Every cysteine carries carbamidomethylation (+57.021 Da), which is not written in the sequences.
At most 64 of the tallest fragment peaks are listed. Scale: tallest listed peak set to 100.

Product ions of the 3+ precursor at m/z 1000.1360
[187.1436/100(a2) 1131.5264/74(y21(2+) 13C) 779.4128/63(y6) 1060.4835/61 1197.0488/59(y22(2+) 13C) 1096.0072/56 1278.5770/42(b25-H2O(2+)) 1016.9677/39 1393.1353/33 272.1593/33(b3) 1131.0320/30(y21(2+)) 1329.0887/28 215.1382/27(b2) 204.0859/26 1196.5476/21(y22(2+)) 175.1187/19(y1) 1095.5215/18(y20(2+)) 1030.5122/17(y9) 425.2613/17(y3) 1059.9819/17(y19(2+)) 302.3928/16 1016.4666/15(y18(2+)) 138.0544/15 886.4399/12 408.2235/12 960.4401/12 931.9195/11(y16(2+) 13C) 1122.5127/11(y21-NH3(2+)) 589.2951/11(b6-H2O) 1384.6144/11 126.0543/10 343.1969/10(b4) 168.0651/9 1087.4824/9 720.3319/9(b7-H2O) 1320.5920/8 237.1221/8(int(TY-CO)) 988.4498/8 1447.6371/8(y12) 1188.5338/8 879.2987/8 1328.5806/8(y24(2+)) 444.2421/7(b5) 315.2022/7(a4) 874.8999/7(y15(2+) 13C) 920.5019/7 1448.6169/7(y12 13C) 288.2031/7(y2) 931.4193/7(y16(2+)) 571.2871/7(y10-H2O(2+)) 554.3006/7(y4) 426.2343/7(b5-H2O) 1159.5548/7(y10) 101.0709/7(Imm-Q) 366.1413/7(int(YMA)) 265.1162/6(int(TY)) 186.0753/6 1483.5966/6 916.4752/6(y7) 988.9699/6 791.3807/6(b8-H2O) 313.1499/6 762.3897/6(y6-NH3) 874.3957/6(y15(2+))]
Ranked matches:
- TIGATYMAASGLNTAQCQEGGHPQEHLR, 0.99
Modified residues: only the fixed ones; Molecular formula: C124H196N40O43S2; Calculated mass: 2997.3821 Da; Precursor error: +1.3 ppm; Matched intensity: 64%; Bond coverage: 20 of 27; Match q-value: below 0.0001; Measured neutral mass: 2997.386 Da

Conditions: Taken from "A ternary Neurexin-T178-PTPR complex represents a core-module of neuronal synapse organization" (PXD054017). Species listed for the study: Mus musculus and Rattus norvegicus. Proteins were digested with trypsin. Dissociation method: HCD.